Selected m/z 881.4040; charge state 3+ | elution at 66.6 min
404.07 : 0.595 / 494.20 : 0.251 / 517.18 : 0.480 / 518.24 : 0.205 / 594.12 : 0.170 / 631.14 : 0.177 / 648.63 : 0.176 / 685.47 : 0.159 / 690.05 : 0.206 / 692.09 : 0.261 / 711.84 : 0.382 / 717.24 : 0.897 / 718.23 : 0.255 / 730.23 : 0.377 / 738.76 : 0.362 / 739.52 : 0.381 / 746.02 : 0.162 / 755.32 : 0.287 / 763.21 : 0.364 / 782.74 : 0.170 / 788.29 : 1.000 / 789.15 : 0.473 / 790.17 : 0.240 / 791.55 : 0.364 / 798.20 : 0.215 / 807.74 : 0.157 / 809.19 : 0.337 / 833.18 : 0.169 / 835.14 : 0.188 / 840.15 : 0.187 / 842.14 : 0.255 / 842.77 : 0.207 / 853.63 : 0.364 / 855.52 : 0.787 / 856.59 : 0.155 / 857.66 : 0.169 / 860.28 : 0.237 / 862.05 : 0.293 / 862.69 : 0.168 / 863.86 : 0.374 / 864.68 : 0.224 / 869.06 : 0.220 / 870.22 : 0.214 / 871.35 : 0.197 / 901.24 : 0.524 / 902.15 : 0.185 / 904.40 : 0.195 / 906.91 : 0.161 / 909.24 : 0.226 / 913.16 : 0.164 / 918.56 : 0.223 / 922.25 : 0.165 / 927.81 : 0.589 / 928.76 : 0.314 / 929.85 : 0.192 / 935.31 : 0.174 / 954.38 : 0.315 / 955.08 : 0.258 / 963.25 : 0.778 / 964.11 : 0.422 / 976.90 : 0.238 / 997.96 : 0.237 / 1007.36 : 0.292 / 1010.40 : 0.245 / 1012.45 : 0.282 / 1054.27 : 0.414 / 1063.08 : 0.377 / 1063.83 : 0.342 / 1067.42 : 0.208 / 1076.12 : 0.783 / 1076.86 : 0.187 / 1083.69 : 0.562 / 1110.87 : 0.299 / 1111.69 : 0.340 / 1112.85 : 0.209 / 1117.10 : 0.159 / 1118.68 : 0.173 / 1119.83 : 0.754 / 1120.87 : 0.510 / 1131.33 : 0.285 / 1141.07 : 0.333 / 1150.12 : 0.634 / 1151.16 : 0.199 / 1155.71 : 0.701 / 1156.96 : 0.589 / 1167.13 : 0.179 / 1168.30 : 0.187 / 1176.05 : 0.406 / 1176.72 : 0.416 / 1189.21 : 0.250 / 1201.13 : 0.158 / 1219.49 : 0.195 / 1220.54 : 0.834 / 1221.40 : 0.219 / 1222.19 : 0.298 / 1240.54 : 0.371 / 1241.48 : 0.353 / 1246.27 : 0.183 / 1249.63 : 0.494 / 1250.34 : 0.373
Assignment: DTLM[Oxidation]M[Oxidation]GADHYQTESEIASLLAEGK
Reliability: almost certain, 99%
PTMs: oxidation on M4 and oxidation on M5
Elemental formula: C110H176N28O43S2
Calculated mass: 2641.1887 Da
Precursor error: +0.5 ppm
Bond coverage: 8 of 23
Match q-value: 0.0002
Assigned peaks:
404.07 → y4
517.18 → y5
717.24 → y7
788.29 → y8
738.76 → y14++
1083.69 → y20++
763.21 → b13++
927.81 → b16++
963.25 → b17++
1119.83 → b20++
1155.71 → b21++
1012.45 → y10-H2O
997.96 → b18-H2O++
518.24 → y5 isotope
718.23 → y7 isotope
789.15 → y8 isotope

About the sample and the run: Digest: trypsin. Spectra were acquired by CID fragmentation. Low-resolution MS/MS; allow 0.5 m/z on fragment masses.